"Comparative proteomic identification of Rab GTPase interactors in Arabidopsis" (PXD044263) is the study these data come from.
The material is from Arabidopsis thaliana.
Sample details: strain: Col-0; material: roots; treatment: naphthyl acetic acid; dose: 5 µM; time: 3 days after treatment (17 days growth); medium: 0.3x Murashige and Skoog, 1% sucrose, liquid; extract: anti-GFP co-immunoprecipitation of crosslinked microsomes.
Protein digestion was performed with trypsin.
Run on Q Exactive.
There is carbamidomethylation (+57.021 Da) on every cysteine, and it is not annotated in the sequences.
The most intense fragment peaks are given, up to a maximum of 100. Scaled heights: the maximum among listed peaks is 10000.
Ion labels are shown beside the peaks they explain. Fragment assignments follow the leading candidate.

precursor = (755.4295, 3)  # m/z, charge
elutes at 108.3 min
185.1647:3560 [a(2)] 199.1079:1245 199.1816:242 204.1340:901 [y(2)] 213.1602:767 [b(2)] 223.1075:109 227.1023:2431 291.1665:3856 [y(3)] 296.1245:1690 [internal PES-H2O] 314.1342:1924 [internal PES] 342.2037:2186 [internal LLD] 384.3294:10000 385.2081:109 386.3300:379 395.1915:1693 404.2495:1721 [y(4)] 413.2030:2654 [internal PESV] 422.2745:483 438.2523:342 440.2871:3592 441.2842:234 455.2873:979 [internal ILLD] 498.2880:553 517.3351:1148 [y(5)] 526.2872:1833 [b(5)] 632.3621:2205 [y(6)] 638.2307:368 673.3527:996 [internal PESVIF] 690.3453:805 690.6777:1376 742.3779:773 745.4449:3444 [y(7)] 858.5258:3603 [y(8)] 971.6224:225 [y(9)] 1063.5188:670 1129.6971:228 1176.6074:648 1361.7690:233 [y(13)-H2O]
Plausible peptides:
1) VIPESVIFSYGTILLDLLSGK [firm]
Calculated mass: 2263.2715 Da; Precursor error: -2.1 ppm; Matched intensity: 56%; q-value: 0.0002; Precursor neutral mass: 2263.267 Da; Order taken from the database: V1-I2, P3-S5, V6-T12, G20-K21